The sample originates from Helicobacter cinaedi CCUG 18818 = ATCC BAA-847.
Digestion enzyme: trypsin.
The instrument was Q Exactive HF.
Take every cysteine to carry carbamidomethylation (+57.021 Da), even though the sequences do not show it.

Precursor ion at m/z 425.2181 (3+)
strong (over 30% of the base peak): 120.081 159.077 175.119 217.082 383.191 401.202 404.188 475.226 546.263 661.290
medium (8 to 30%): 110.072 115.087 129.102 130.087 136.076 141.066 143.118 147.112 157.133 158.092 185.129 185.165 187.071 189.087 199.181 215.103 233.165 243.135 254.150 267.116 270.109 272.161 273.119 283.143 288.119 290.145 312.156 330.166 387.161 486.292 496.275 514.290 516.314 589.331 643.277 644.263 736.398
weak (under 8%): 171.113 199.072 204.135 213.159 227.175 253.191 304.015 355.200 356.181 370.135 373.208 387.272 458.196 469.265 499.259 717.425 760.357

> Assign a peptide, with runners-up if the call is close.
LASELVDAANDR, confident

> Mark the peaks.
141.066 AS-H2O internal | 157.133 a2 | 158.092 y1-NH3 | 159.077 AS internal | 175.119 y1 | 185.129 b2 | 185.165 LV-CO internal | 187.071 DA internal | 189.087 SE-CO internal | 199.072 SE-H2O internal | 213.159 LV internal | 215.103 VD internal | 217.082 SE internal | 243.135 EL internal | 254.150 b3-H2O | 270.109 ASE-H2O internal | 272.161 b3 | 273.119 y2-NH3 | 288.119 ASE internal | 290.145 y2 | 312.156 SEL-H2O internal | 330.166 SEL internal | 373.208 a4 | 383.191 b4-H2O | 387.161 y3-NH3 | 401.202 b4 | 404.188 y3 | 458.196 y4-NH3 | 475.226 y4 | 486.292 a5 | 496.275 b5-H2O | 514.290 b5 | 546.263 y5 | 643.277 y6-H2O | 644.263 y6-NH3 | 661.290 y6 | 760.357 y7

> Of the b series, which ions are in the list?
b2, b3, b4 and b5.

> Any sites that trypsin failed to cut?
No.

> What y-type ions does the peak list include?
y1, y2, y3, y4, y5, y6 and y7.

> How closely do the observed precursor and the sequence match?
A theoretical m/z of 425.2176 puts the error at +1.2 ppm.